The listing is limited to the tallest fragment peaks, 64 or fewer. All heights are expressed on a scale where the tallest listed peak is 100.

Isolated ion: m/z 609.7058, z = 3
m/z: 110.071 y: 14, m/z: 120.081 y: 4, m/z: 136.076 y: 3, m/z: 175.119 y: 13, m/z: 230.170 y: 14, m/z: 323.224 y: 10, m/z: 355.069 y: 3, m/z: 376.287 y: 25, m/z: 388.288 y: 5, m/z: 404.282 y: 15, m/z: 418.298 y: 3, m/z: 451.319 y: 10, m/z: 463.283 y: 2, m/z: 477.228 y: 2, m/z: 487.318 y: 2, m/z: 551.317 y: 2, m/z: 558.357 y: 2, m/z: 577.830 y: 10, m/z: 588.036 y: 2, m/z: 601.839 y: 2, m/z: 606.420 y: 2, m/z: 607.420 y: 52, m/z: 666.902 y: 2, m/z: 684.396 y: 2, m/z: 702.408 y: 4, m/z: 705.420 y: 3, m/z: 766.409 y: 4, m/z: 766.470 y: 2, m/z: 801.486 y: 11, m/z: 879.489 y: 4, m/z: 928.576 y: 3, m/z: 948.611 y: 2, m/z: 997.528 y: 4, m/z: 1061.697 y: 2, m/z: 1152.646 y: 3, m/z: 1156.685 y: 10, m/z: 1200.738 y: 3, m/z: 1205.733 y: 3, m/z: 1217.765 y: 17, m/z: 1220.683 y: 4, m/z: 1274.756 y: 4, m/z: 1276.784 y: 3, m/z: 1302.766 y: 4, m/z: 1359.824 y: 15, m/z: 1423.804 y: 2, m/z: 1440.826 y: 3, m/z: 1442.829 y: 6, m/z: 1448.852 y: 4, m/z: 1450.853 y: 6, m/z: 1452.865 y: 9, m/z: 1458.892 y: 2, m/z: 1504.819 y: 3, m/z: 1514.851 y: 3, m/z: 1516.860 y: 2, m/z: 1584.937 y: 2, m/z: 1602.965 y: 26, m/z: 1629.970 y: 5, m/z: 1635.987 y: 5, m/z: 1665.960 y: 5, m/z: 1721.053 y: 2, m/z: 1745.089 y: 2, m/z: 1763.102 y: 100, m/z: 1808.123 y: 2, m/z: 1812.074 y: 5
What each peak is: y1 (175.119); y2 (607.420); y5 (948.611); y6 (1061.697); y9 (1276.784); b1 (404.282); b2 (551.317); b5 (766.409); b6 (879.489); b9 (1220.683); y3-NH3 (705.420); y10-CH4SO (1359.824); b2-CH4SO (487.318); b3-CH4SO (558.357); b5-CH4SO (702.408); b7-CH4SO (928.576); b9-CH4SO (1156.685); a1 (376.287)
Assignment: [+304.2071]-VM[+15.9949]AGSLLLDK[+304.2071]R (high, 99%)
PTMs: a TMTpro tag on the N-terminus, oxidation on M2 and a TMTpro tag on K10 | Monoisotopic mass: 1826.0945 Da | Matched intensity: 33% | Source protein: Cytoplasmic FMR1-interacting protein 1 (Cyfip1, Q7TMB8) | Species: Mus musculus | Observed mass: 1826.096 Da

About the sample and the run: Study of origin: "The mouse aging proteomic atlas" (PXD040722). The sample analysed here came from Mus musculus. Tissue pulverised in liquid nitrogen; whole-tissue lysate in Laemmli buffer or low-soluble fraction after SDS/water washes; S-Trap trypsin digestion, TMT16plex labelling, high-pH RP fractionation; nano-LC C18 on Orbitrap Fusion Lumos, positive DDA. Experimental condition: strain: C57BL/6J; genotype: wild type; mixed in run: ages 6, 15, 24 and 30 months. Protease for the digest: trypsin. Instrument | Orbitrap Fusion Lumos.